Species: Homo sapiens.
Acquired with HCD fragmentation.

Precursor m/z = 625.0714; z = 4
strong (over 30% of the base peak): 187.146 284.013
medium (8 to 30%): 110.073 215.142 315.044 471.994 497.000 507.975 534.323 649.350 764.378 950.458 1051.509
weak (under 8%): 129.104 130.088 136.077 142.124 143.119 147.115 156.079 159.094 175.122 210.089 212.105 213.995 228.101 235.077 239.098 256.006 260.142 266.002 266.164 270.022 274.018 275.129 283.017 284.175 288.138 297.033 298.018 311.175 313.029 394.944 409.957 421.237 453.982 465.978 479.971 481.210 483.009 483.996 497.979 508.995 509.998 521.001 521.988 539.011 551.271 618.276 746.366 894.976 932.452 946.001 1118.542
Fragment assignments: 147.115 is y1 +K, 284.175 is y2 +H, 421.237 is y3 +H, 534.323 is y4 +I, 649.350 is y5 +D, 764.378 is y6 +N[+0.9840], 950.458 is y7 +W, 1051.509 is y8 +T, 129.104 is y1-H2O, 130.088 is y1-NH3, 266.164 is y2-H2O, 746.366 is y6-H2O, 932.452 is y7-H2O, 481.210 is int(N[+0.9840]DIH), 110.073 is immonium H, 136.077 is immonium Y, 159.094 is immonium W
Leading candidate: TVGYSRVLGVSDVITWN[+0.9840]DIHHK (90%)
Modified residues: deamidation on N17 | Chemical formula: C112H173N31O34 | Calculated monoisotopic mass: 2496.2761 Da | Precursor mass error: -7.9 ppm | Share of listed intensity explained: 24% | Bond coverage: 8 of 21 | Protein match: E3 ubiquitin-protein ligase DTX3L (DTX3L, Q8TDB6) | Position in protein: 688-709 | Neutral mass: 2496.256 Da | Order taken from the database: T1-I14